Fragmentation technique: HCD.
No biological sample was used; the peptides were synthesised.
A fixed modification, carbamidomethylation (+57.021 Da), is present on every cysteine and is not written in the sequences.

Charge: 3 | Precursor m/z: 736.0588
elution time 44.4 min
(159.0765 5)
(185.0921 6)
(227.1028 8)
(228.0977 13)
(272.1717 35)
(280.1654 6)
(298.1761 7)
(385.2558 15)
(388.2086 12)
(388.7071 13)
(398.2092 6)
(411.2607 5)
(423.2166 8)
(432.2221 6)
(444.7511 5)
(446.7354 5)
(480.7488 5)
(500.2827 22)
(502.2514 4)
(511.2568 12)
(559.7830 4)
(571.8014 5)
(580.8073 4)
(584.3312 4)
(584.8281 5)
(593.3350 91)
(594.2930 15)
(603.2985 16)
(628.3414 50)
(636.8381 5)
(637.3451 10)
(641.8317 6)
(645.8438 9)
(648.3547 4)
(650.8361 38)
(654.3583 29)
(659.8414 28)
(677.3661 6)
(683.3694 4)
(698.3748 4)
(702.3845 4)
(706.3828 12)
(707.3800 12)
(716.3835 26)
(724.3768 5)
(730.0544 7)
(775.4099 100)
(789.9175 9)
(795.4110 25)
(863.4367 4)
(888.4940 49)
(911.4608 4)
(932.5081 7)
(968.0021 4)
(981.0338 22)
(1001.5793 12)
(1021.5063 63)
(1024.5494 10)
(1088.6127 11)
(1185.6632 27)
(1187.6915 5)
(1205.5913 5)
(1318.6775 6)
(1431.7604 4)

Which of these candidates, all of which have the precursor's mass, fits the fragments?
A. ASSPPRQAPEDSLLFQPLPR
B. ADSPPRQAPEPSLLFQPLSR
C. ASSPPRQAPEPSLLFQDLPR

C, i.e. ASSPPRQAPEPSLLFQDLPR. b and y ions matched to peaks: 17 for A, 0 for B and 33 for C.

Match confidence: secure
Fragment ions:
- 775.4099: y6
- 593.3350: y10(2+)
- 1021.5063: b10
- 628.3414: y5
- 888.4940: y7
- 650.8361: b13-H2O(2+)
- 272.1717: y2
- 654.3583: y17(3+)
- 659.8414: b13(2+)
- 1185.6632: y10
- 716.3835: b14(2+)
- 795.4110: b8
- 500.2827: y4
- 981.0338: y17(2+)
- 603.2985: b12(2+)
- 385.2558: y3
- 594.2930: b12-H2O(2+)
- 228.0977: b3-H2O
- 511.2568: b10(2+)
- 707.3800: b14-H2O(2+)
- 1001.5793: y8
- 388.2086: y6(2+)
- 706.3828: y12(2+)
- 1088.6127: y9
- 1024.5494: y18(2+)
- 789.9175: b15(2+)
- 227.1028: internal PE
- 932.5081: y16(2+)
- 298.1761: internal PSL
- 730.0544: prec-H2O(3+)
- 1318.6775: b13
- 280.1654: internal PSL-H2O
- 185.0921: internal SP
- 398.2092: b8(2+)
- 444.7511: y7(2+)
- 446.7354: b9(2+)
- 411.2607: internal PSLL
- 1205.5913: b12
- 159.0765: b2
- 584.8281: y10-H2O(2+) isotope
- 724.3768: b7
- 584.3312: y10-H2O(2+)
- 1431.7604: b14
- 911.4608: b17(2+)
- 968.0021: b18(2+)
- 559.7830: b11(2+)
- 502.2514: b10-H2O(2+)
- 683.3694: y18(3+)